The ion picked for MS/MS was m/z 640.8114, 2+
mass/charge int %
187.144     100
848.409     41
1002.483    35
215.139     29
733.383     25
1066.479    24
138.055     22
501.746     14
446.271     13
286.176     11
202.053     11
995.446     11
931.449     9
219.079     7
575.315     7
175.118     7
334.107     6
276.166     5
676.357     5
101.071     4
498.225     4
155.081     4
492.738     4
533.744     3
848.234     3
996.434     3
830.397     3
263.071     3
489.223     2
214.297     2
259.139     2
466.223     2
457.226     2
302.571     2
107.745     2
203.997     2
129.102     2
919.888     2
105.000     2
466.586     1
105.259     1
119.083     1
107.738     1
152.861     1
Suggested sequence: TIAM(ox)DGTEGLTR
ID confidence: confident
Runners-up: none found
PTMs: oxidation on M4 | Formula: C51H89N15O21S | Precursor mass error: +0.3 ppm | Share of listed intensity explained: 83% | Bond coverage: 9 of 11 | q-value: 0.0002 | Protein match: ATP synthase subunit beta (ASPBRDRAFT_228390, A0A1L9UZR1) | Position in protein: 98-109 | Species: Aspergillus brasiliensis | Precursor neutral mass: 1279.608 Da | Residues whose order the peaks leave open: T1-I2, G9-L10
Fragment assignments:
187.144,a2
848.409,y8
1002.483,y10-CH4SO
215.139,b2
733.383,y7
1066.479,y10
501.746,y10-CH4SO++
446.271,y4
286.176,b3
995.446,y9
931.449,y9-CH4SO
219.079,AM(ox) internal
575.315,y5
175.118,y1
334.107,AM(ox)D internal
276.166,y2
676.357,y6
498.225,y9++
533.744,y10++
830.397,y8-H2O
263.071,M(ox)D internal
489.223,y9-H2O++
259.139,y2-NH3

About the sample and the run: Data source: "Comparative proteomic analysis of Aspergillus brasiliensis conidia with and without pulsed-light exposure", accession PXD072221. Derived from Aspergillus brasiliensis CBS 101740. Protease used: trypsin. What were the spectra measured on? Q Exactive HF.